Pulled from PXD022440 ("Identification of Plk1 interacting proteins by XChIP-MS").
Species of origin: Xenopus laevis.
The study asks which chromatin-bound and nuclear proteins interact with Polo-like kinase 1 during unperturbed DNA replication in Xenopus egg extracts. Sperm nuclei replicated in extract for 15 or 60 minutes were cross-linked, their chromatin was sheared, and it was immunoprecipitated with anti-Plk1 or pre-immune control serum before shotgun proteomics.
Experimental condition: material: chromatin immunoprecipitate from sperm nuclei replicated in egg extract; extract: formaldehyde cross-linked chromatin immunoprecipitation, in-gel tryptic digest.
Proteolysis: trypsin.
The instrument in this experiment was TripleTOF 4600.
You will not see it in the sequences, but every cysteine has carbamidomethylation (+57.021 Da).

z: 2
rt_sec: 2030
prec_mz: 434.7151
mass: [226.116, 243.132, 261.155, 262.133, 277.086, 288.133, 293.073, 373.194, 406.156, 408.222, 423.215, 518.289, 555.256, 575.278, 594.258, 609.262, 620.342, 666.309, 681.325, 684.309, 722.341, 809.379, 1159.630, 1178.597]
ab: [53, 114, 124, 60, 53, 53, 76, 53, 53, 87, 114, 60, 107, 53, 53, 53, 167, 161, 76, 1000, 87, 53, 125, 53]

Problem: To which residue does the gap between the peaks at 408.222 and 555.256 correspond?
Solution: Measured gap 147.034 versus residue mass 147.035: a match to methionine (M) with oxidation.

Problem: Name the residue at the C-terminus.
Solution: Residue: lysine (K).

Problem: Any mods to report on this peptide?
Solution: Yes; oxidation on M4.

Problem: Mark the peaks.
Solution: int(IE) 243.132, y2 261.155, int(EM(+15.99)) 277.086, y3 408.222, y4 555.256, y5 684.309

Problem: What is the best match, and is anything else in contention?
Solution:
1. AIEM(+15.99)FNK 0.99

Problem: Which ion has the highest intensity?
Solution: For m/z 684.309, the assignment is y5: the last 5 residues (EMFNK), charge 1+.

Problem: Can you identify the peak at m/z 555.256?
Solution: Assignment for m/z 555.256: y4, i.e. the last 4 residues (MFNK), charge 1+.

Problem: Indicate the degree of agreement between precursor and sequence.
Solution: Compared with the calculated m/z (434.7153), the error amounts to -0.5 ppm.